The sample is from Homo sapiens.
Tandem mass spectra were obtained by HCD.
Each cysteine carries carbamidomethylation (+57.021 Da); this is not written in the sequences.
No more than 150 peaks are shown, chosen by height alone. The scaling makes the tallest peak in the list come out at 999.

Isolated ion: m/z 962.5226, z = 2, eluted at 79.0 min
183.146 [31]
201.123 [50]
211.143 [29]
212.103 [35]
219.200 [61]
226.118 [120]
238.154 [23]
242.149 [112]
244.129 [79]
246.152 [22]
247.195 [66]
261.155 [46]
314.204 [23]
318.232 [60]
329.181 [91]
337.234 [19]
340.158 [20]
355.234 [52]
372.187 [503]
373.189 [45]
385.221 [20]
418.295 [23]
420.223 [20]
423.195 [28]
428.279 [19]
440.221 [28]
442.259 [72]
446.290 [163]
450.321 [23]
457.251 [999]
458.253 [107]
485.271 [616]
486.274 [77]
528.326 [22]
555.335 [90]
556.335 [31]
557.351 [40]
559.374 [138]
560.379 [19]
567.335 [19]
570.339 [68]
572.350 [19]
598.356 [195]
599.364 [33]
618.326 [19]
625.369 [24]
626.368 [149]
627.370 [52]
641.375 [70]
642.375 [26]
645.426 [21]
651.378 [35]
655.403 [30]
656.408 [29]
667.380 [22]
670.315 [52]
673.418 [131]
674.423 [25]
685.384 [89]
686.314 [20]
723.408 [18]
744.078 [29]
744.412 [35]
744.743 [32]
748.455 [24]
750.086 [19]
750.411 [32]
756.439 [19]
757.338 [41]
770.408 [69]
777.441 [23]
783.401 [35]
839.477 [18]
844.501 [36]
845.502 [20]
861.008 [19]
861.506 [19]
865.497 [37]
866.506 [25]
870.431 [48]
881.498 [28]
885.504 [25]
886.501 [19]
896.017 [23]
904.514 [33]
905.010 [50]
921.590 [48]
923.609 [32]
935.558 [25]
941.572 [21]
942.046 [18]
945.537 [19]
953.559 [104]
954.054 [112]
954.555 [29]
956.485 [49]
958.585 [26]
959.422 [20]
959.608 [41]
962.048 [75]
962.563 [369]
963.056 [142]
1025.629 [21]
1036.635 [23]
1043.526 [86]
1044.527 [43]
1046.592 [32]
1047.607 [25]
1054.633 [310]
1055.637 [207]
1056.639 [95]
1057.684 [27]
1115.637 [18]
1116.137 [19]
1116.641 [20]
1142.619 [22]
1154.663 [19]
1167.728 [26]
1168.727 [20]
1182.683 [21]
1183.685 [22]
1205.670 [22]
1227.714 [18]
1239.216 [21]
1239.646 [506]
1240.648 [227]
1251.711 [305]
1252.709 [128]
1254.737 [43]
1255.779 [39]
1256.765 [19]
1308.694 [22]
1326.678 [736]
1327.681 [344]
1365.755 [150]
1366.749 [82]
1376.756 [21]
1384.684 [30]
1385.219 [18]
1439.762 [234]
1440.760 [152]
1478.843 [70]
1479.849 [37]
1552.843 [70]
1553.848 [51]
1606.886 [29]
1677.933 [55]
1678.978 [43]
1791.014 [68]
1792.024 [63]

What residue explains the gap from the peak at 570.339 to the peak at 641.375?
The step is 71.036; alanine (A) has residue mass 71.037 and matches it.

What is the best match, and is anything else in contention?
- [Carbamyl]-SIQLISPVSWEAIPNAR, probability 90%

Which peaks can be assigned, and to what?
246.152  y2
457.251  y4
570.339  y5
641.375  y6
770.408  y7
956.485  y8
1043.526  y9
1239.646  y11
1326.678  y12
1439.762  y13
1552.843  y14
244.129  b2
372.187  b3
485.271  b4
598.356  b5
685.384  b6
881.498  b8
440.221  y4-17
226.118  b2-18
667.380  b6-18
201.123  int IS
211.143  int IP
212.103  int PN
242.149  int IQ
314.204  int LIS
355.234  int IQL
373.189  int VSW
670.315  int PVSWEA
458.253  y4 M+1
486.274  b4 M+1
599.364  b5 M+1
642.375  y6 M+1
1044.527  y9 M+1
1240.648  y11 M+1
1327.681  y12 M+1
1440.760  y13 M+1
1553.848  y14 M+1

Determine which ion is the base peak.
m/z 457.251 corresponds to y4, i.e. the last 4 residues (PNAR), charge 1+.

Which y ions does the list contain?
y2, y4, y5, y6, y7, y8, y9, y11, y12, y13 and y14.

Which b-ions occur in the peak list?
b2, b3, b4, b5, b6 and b8.

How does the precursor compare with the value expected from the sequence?
From the calculated m/z, 962.5180, an error of +4.8 ppm follows.